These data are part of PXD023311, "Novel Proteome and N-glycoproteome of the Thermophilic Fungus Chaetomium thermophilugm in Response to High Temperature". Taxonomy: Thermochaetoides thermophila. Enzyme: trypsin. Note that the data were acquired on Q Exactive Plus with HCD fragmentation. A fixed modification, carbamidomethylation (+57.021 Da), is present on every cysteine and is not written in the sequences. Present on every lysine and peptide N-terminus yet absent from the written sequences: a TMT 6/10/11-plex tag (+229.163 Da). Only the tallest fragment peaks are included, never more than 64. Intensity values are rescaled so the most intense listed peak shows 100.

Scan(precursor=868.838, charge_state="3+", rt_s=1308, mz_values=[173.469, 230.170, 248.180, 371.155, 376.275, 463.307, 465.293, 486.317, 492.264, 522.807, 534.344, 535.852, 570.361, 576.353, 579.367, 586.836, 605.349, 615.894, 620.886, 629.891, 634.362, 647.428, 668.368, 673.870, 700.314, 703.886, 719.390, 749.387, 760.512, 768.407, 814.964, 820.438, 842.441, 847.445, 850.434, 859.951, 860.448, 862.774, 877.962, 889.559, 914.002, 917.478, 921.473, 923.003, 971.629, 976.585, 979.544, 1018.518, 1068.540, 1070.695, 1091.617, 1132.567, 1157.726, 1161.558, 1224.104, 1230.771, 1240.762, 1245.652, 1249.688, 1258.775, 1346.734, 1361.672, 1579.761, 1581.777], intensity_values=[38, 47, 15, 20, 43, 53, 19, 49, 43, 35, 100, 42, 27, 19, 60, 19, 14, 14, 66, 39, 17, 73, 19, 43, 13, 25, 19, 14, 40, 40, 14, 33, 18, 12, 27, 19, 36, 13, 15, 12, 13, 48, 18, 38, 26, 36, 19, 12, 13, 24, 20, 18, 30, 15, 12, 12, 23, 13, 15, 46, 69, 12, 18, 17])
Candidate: KALAEVSTPGTDSELIASK - near certain
Modified residues: only the fixed ones | Chemical formula: C106[13C]12H201N24[15N]3O37 | Monoisotopic mass: 2603.4990 Da
Marked peaks:
230.170 cleaved tag
371.155 internal PGTD
376.275 y(1)
463.307 y(2)
486.317 b(5)^2
534.344 y(3)
535.852 b(6)^2
570.361 b(7)-H2O^2
579.367 b(7)^2
620.886 b(8)-H2O^2
629.891 b(8)^2
647.428 y(4)
673.870 y(11)^2
760.512 y(5)
814.964 b(12)^2
889.559 y(6)
914.002 b(14)-H2O^2
917.478 y(16)^2
923.003 b(14)^2
971.629 b(5)
976.585 y(7)
979.544 b(15)^2
1070.695 b(6)
1091.617 y(8)
1157.726 b(7)
1240.762 b(8)-H2O
1249.688 y(10)
1258.775 b(8)
1346.734 y(11)